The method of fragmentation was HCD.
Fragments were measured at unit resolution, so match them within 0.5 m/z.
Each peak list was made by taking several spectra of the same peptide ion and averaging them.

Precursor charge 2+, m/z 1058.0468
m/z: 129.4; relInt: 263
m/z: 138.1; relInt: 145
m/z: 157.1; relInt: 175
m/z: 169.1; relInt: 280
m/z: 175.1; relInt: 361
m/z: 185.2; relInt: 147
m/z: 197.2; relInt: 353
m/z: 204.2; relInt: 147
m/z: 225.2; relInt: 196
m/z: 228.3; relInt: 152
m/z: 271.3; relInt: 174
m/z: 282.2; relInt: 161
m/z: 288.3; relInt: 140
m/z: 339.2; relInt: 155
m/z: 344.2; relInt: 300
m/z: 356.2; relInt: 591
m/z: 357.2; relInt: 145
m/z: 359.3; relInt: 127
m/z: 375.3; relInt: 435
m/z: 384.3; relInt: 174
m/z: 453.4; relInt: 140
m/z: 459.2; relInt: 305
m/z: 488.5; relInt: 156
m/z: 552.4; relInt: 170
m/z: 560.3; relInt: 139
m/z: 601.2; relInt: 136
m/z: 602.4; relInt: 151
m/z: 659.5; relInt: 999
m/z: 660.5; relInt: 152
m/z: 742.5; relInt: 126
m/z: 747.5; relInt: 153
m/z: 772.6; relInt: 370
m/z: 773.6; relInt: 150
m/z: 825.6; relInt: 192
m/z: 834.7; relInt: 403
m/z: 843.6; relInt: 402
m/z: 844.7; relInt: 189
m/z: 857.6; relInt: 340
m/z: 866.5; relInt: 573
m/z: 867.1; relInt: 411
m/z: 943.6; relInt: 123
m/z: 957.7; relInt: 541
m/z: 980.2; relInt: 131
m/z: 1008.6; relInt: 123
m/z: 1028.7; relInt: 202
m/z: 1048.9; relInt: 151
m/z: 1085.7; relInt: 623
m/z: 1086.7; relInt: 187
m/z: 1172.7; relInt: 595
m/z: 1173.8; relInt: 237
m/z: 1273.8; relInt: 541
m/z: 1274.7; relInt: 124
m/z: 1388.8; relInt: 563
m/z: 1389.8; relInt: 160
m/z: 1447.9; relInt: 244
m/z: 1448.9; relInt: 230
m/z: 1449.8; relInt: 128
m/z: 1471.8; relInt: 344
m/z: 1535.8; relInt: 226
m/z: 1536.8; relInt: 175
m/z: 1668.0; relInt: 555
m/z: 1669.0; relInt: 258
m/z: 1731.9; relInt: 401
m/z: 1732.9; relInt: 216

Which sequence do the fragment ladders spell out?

The neutral mass is 2114.079 Da for the 2+ precursor at m/z 1058.0468.

Starting from water plus a proton (19.018), the y series reads from the C-terminus:
y1 175.1: +156.1 = R
y2 288.3: +113.2 = L/I
y3 375.3: +87.0 = S
y4 488.5: +113.2 = L/I
y5 602.4: +113.9 = N
y6 659.5: +57.1 = G
y7 772.6: +113.1 = L/I
y8 843.6: +71.0 = A
y9 957.7: +114.1 = N
y10 1028.7: +71.0 = A
y11 1085.7: +57.0 = G
y12 1172.7: +87.0 = S
y13 1273.8: +101.1 = T
y14 1388.8: +115.0 = D
y15 1535.8: +147.0 = a gap consistent with F, or M(+15.99)
y17 1731.9: +196.1 = a gap that could be P + V
From the last y ion up to MH+: 383.2 = an open gap

b ladder (N-terminus first), start = proton (1.007):
b 157.1: +156.1 = a gap that could be R, or G + V
b 271.3: +114.2 = a gap consistent with N, or G + G
b 384.3: +113.0 = L/I
b 943.6: +559.3 = an open gap

Sequence with mass gaps: <156.1><114.2>L<196.1><147.0>DTSGANALGNLSLR. Any L could be I.

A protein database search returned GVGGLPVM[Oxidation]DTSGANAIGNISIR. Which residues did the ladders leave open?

156.1 Da is GV, whose residues add up to 156.090.
114.2 Da is GG, whose residues add up to 114.043.
196.1 Da is PV, whose residues add up to 196.121.
147.0 Da is M[Oxidation], whose residues add up to 147.035.
Whole peptide: calculated 2114.079 Da, measured 2114.079.

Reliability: very high, 99%
Annotated peaks: 157.1 = b2+; 175.1 = y1+; 271.3 = b4+; 288.3 = y2+; 375.3 = y3+; 384.3 = b5+; 453.4 = a6+; 488.5 = y4+; 552.4 = a7+; 602.4 = y5+; 659.5 = y6+; 660.5 = y6+ 13C; 772.6 = y7+; 773.6 = y7+ 13C; 825.6 = y8-H2O+; 843.6 = y8+; 844.7 = y8+ 13C; 866.5 = y17++; 943.6 = b10+; 957.7 = y9+; 980.2 = y20++; 1028.7 = y10+; 1085.7 = y11+; 1086.7 = y11+ 13C; 1172.7 = y12+; 1173.8 = y12+ 13C; 1273.8 = y13+; 1274.7 = y13+ 13C; 1388.8 = y14+; 1389.8 = y14+ 13C; 1535.8 = y15+; 1536.8 = y15+ 13C; 1731.9 = y17+; 1732.9 = y17+ 13C